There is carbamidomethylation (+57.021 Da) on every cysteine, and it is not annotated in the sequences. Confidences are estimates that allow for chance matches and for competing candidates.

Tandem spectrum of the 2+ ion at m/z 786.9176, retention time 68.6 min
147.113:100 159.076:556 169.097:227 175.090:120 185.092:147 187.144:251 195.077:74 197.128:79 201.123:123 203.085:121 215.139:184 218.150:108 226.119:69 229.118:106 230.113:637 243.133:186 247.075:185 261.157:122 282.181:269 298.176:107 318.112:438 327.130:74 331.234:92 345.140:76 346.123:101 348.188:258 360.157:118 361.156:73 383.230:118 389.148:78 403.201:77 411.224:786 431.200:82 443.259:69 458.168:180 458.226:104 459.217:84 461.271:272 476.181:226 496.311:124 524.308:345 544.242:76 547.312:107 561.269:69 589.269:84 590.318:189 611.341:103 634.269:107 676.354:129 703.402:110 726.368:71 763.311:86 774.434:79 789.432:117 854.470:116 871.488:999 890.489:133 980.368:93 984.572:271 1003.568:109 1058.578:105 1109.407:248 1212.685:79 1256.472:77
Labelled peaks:
| m/z | ion |
|---|---|
| 871.488 | y8 |
| 411.224 | internal PALE |
| 230.113 | b3 |
| 159.076 | b2 |
| 318.112 | internal AMD |
| 524.308 | internal PALEI |
| 461.271 | y4 |
| 984.572 | y9 |
| 282.181 | internal IPA |
| 348.188 | y3 |
| 476.181 | b5 |
| 590.318 | y5 |
| 458.168 | b5-H2O |
| 261.157 | y2 |
| 360.157 | internal MDI |
| 854.470 | y8-NH3 |
| 703.402 | y6 |
| 611.341 | internal PALEIS |
| 147.113 | y1 |
| 589.269 | b6 |
| 1212.685 | y11 |
| 774.434 | y7 |
| 389.148 | internal AAMD |
| 361.156 | b4 |
| 561.269 | a6 |
| 443.259 | y4-H2O |
Likeliest peptide: SAAMDIIPALEISNK (99%)
Modified residues: none | Precursor mass error: -1.4 ppm | Share of listed intensity explained: 60% | Bond coverage: 13 of 14 | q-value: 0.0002 | Protein match: Heat shock protein 60 (MMYC01_201385, A0A175WCI9) | Measured neutral mass: 1571.821 Da | Cleavage: one end was not made by the enzyme | Residues the ladder does not order: S1-A2

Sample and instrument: Sample organism: Madurella mycetomatis. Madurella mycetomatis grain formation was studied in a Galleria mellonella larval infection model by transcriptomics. Mycelia grown 7 days in iron-deplete medium, ground in liquid nitrogen, SDS lysis, FASP tryptic digest; 250 ng peptides on Dionex RSLCnano with Q Exactive, 2 h 13 min gradient, Top15 DDA; Proteome Discoverer search. Experimental condition: strain: MM55; material: mycelia; treatment: iron limitation; time: 7 days; medium: iron-deplete yeast nitrogen base with glucose and glutamine, pH 6.5; extract: SDS lysate, FASP tryptic digest. Digestion enzyme: trypsin. How were the spectra acquired? On Q Exactive, using HCD.